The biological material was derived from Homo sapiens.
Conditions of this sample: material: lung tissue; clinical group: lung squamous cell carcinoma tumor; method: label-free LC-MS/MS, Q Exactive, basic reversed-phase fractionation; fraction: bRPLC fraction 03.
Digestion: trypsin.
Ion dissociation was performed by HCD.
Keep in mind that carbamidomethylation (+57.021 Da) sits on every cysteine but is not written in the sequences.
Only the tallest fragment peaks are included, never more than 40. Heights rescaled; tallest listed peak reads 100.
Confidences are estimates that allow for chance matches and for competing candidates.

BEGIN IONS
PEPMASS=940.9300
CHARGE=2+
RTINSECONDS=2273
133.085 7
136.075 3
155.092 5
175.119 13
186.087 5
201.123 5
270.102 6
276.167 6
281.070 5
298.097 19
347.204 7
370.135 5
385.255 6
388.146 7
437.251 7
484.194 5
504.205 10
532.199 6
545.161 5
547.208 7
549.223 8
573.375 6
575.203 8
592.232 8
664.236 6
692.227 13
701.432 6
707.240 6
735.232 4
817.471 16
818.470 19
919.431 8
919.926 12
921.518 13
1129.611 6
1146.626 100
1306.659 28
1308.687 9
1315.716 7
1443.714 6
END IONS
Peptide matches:
1. (+43.01)-FSCHCPQGYQLLATR	99%
PTMs: carbamylation on the N-terminus
Monoisotopic mass: 1879.8458 Da
Mass error: -0.2 ppm
Organism: Homo sapiens
Precursor neutral mass: 1879.845 Da
Order not shown by the fragments: F1-C3, P6-Q7, G8-Y9
Fragment annotation:
136.075: Y immonium
175.119: y1
186.087: int QG
270.102: int CH-CO
276.167: y2
298.097: int CH
347.204: y3
545.161: int SCHC
547.208: a4
573.375: y5
575.203: b4
701.432: y6
707.240: a5
735.232: b5
921.518: y8
1129.611: y10-NH3
1146.626: y10
1306.659: y11
1443.714: y12